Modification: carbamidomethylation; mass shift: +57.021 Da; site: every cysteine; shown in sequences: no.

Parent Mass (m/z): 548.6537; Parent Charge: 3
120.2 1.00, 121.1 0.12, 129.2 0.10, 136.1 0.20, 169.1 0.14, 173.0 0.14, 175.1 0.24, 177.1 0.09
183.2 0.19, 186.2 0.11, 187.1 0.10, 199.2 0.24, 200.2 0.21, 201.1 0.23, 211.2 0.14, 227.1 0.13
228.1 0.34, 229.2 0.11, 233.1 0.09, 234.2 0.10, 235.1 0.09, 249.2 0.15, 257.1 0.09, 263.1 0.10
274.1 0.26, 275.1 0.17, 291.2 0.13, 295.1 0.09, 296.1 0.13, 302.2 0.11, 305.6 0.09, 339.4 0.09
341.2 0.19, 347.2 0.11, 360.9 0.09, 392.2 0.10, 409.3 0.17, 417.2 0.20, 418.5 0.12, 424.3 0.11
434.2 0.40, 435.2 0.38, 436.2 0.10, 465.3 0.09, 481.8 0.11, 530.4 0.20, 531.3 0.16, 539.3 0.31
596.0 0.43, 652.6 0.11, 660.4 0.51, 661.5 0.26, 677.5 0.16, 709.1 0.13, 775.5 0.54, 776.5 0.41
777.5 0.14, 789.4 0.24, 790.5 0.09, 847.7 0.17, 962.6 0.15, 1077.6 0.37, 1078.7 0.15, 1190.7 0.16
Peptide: LNLIIDDGLNFIKR
Confidence: 99%
Could also be: none
Modified residues: none
Formula: C75H126N20O21
Error: -0.8 ppm
Intensity explained: 40%
Bonds covered: 9 of 13
Neutral mass: 1642.939 Da
Peak assignments: 120.2 [immonium F], 175.1 [y1], 228.1 [b2], 339.4 [y5(2+)], 341.2 [b3], 424.3 [y7(2+)], 481.8 [y8(2+)], 539.3 [y9(2+)], 596.0 [y10(2+)], 652.6 [y11(2+)], 660.4 [y5-NH3], 661.5 [y5-NH3 M+1], 677.5 [y5], 709.1 [y12(2+)], 790.5 [y6], 962.6 [y8], 1077.6 [y9], 1078.7 [y9 M+1], 1190.7 [y10]

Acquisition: Sampled organism(s): Buchnera aphidicola str. APS (Acyrthosiphon pisum). Tests a procedure to isolate flagellum basal body complexes from the membrane of the aphid endosymbiont Buchnera aphidicola. Samples were taken at five successive purification steps (lysate, pH 10, first spin, third spin, final pellet) and analysed by proteomics to follow the enrichment of flagellum-related proteins. Sample details: strain: APS (symbiont of Acyrthosiphon pisum); material: Buchnera cells isolated from pea aphids; host: Acyrthosiphon pisum line LSR1, 4th instar. Digested with trypsin. The mass spectrometer was Orbitrap Fusion. Fragment tolerance: 0.5 m/z.